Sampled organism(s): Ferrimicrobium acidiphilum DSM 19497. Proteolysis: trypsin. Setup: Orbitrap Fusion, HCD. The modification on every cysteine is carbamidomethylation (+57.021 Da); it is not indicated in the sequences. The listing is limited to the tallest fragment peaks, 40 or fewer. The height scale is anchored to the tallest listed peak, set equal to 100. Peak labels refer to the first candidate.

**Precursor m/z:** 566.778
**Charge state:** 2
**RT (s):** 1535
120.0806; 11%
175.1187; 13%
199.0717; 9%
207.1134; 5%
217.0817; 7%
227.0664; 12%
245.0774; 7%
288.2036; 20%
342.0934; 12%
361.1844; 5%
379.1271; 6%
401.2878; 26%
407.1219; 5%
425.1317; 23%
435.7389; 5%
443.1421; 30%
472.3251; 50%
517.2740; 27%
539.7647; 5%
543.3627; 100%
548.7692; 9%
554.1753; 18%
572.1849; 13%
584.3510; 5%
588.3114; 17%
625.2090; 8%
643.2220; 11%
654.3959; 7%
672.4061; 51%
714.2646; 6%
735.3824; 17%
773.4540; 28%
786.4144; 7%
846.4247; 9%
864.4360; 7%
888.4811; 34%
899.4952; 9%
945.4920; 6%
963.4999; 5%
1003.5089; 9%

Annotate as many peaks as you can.
- 175.12: y1 +R
- 288.20: y2 +L
- 401.29: y3 +I
- 472.33: y4 +A
- 543.36: y5 +A
- 672.41: y6 +E
- 773.45: y7 +T
- 888.48: y8 +D
- 1003.51: y9 +D
- 245.08: b2 +ED
- 654.40: y6-H2O
- 435.74: y8-H2O 2+
- 227.07: b2-H2O
- 342.09: b3-H2O
- 443.14: b4-H2O
- 572.18: b5-H2O
- 643.22: b6-H2O
- 714.26: b7-H2O
- 217.08: a2

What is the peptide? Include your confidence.
EDDTEAAILR 0.99

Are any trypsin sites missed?
None.

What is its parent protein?
Adenylate kinase (adk, A0A0D8FWU5), residues 165 to 174.